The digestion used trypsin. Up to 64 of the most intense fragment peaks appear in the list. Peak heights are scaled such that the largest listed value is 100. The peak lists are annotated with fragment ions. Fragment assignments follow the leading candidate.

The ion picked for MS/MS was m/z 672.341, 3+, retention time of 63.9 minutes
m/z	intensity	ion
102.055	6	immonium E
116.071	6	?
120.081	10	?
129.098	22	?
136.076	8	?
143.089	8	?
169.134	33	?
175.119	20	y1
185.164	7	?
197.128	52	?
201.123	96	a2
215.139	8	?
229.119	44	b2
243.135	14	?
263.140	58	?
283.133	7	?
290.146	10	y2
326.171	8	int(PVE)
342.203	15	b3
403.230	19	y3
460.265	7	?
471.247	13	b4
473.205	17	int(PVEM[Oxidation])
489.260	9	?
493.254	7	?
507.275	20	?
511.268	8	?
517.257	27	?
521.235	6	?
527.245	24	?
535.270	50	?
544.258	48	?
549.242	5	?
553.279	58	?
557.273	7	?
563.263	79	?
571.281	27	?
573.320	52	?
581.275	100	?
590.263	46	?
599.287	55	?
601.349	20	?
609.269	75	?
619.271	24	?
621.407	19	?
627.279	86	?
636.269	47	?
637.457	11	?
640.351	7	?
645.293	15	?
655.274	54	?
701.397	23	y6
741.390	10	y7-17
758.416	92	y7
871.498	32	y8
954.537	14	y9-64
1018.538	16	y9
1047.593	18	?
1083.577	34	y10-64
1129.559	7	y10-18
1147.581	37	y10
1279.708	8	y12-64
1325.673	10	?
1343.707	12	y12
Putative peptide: DIIESNPVEM[Oxidation]LGQGIIDR, almost certain, 99%
Mods: oxidation on M10; Elemental formula: C85H143N23O31S; Theoretical neutral mass: 2014.0041 Da; Intensity explained: 30%; Measured neutral mass: 2014.001 Da; Stretches of unproven order: D1-I2, S5-N6, P7-V8, Q13-I15